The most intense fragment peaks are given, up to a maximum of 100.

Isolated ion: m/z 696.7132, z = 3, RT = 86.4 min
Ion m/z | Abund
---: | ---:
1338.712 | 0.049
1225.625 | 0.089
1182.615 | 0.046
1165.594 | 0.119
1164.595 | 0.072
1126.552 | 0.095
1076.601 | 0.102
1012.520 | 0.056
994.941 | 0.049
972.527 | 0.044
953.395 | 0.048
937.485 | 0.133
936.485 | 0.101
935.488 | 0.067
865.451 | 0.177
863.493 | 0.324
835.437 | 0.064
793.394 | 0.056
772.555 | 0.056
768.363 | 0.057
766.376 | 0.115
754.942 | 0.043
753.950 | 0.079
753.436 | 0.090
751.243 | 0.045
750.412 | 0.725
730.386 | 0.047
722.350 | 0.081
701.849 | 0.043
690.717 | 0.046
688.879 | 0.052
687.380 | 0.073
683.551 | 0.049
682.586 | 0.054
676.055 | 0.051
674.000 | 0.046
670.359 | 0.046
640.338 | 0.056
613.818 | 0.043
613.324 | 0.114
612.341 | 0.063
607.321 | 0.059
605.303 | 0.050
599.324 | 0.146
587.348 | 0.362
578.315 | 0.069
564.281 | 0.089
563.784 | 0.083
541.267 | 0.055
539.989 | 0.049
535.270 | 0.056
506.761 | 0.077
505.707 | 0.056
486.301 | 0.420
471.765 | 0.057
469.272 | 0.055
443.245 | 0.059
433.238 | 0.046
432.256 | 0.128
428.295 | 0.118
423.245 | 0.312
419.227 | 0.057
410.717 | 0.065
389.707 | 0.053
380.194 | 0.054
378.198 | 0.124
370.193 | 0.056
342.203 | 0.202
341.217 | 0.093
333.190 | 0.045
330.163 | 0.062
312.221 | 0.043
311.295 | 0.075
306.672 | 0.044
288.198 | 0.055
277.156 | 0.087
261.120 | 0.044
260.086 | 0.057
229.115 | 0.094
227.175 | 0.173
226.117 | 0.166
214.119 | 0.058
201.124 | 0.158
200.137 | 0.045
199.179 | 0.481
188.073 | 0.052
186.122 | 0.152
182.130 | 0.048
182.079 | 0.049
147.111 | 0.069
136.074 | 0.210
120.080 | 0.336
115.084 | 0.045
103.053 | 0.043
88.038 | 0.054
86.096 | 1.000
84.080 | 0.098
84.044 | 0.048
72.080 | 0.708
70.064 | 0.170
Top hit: GPAPGTK[Carbamyl]NVFGGVLYTPTIR (confidence 70%)
Ion assignments: y2 +IR (288.20); y4 +PT (486.30); y5 +T (587.35); y6 +Y (750.41); y7 +L (863.49); y7 2+ (432.26); y10 +GGV (1076.60); y11 2+ +F (612.34); b3 +GPA (226.12); b5 +PG (380.19); b8 +TK[Carbamyl]N (766.38); b9 +V (865.45); b10 +F (1012.52); b10 2+ (506.76); b11 2+ +G (535.27); b12 +G (1126.55); b12 2+ (563.78); b13 +V (1225.63); b13 2+ (613.32); b14 +L (1338.71); y3-H2O 2+ (186.12); y4-NH3 (469.27); y7-H2O 2+ (423.25); b16-NH3 2+ (793.39); p-H2O 3+ (690.72); int(NV) (214.12); int(LYT) (378.20); int(PGTK[Carbamyl]N) (541.27); int(PGTK[Carbamyl]NV) (640.34); imm(P) (70.06); imm(V) (72.08); imm(L/I) (86.10); imm(F) (120.08); imm(Y) (136.07); b12 2+ isotope (564.28)

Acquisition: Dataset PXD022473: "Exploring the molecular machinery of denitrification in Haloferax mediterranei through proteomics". Sample from Haloferax mediterranei ATCC 33500. Sample conditions: strain: R-4 (ATCC 33500); material: membrane fraction (detergent micelles); genotype: wild type; treatment: anaerobic with 50 mM nitrate (denitrifying); time: 6 days anaerobic incubation; medium: 20% salt water with 0.5% yeast extract; extract: Triton X-100 solubilised membrane proteins; method: reversed-phase peptide LC, positive ESI QTOF, Auto MS/MS. Protease used: trypsin. Note that fragmentation was by CID.